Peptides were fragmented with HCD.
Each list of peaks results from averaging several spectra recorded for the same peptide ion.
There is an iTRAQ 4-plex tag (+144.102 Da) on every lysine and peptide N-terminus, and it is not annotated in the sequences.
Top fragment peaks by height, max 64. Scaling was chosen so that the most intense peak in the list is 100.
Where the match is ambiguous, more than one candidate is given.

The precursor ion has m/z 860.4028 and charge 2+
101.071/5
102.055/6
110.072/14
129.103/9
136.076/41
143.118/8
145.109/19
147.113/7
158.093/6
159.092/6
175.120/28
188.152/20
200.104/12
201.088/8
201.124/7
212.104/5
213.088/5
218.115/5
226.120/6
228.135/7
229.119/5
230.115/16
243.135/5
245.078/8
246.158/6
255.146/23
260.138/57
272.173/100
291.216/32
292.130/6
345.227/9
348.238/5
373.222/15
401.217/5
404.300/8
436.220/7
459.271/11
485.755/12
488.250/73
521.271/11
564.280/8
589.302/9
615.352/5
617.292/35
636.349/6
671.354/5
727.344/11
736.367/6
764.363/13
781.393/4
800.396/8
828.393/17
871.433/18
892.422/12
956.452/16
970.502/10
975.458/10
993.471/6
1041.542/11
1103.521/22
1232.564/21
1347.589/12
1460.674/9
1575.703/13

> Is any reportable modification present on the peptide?
No, there is none to report.

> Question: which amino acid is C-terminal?
Arginine (R)

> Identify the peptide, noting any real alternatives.
DLDEFQTYYEPR
Conf.: 99%

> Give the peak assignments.
y2 (272.17), b3 (488.25), b1 (260.14), imm(Y) (136.08), b4 (617.29), y1 (175.12), y2-NH3 (255.15), y8 (1103.52), y9 (1232.56), intact tag (145.11), y6 (828.39), y7 (956.45), int QT (230.12), b2 (373.22), b5 (764.36), y10 (1347.59), b6 (892.42), y5 (727.34), b7-H2O (975.46), y11 (1460.67), a4 (589.30), a2 (345.23), y4 (564.28), int DE (245.08), int LD-CO (201.12), imm(E) (102.06), a5 (736.37), b7 (993.47), y1-NH3 (158.09), y3 (401.22), int QT-H2O (212.10), imm(Q) (101.07), int LD (229.12)